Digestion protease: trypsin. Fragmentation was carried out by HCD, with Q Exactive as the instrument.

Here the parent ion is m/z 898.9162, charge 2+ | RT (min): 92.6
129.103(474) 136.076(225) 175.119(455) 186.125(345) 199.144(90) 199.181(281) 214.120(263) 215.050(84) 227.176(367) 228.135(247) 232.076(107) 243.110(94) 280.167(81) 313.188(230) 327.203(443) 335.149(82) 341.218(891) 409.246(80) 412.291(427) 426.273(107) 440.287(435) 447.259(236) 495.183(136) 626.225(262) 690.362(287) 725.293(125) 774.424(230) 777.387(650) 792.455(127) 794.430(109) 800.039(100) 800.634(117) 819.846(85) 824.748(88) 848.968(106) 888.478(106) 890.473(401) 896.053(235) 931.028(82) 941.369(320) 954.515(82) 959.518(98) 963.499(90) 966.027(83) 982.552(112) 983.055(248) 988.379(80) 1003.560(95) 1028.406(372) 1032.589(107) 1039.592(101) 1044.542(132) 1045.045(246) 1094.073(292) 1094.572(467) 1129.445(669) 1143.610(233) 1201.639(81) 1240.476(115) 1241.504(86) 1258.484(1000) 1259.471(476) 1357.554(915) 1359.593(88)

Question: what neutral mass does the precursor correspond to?
Result 1795.818 Da; calc: (m/z − 1.00728) × 2.

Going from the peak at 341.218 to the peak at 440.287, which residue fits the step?
It works out to 99.069, which fits valine (V) (residue mass 99.068).

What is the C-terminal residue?
The residue is arginine (R).

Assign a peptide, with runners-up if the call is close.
{"ILNVVETSSEVMC[Carbamidomethyl]C[Carbamidomethyl]R": "90%"}

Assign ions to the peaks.
175.12 y1, 186.13 int(NV-CO), 199.14 int(VV), 199.18 a2, 214.12 int(NV), 227.18 b2, 228.14 int(LN), 313.19 int(NVV), 327.20 int(LNV), 335.15 y2, 341.22 b3, 412.29 a4, 426.27 int(LNVV), 440.29 b4, 495.18 y3, 626.23 y4, 725.29 y5, 941.37 y7, 1028.41 y8, 1129.45 y9, 1240.48 y10-H2O, 1258.48 y10, 1357.55 y11

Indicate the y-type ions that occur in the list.
y1, y2, y3, y4, y5, y7, y8, y9, y10 and y11.

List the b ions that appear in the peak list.
b2, b3 and b4.

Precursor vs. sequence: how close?
Error in ppm: -4.9 (calculated m/z 898.9206).

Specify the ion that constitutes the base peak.
m/z 1258.484 is labelled y10, which refers to the last 10 residues (ETSSEVMCCR), charge 1+.